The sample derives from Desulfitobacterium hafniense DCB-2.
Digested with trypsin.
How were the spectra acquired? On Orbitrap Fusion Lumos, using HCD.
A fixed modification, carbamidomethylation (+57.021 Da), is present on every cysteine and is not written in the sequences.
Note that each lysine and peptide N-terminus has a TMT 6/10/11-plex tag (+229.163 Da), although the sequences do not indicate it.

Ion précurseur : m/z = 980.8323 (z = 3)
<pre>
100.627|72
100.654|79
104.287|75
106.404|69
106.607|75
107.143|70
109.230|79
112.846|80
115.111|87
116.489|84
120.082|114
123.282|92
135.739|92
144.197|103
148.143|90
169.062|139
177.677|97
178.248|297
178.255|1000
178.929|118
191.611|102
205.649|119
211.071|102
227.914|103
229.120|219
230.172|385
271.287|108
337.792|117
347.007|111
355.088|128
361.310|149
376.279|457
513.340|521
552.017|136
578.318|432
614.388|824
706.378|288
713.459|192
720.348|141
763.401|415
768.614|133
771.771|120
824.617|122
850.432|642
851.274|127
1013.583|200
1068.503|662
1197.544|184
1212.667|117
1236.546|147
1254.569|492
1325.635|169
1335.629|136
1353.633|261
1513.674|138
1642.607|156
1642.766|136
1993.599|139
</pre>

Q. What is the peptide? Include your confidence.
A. SFNQGSW(diox)EGVVEFAEANNVTHK
Match confidence: 0.90

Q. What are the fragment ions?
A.
mz,ion
614.388,y3+
1068.503,b7+
850.432,b6+
513.340,y2+
1254.569,b9+
376.279,y1+
578.318,b3+
763.401,b5+
230.172,whole tag
706.378,b4+
1353.633,b10+
229.120,VE internal
713.459,y4+
1197.544,b8+
1325.635,a10+
1335.629,b10-H2O+
1212.667,y9+
120.082,imm F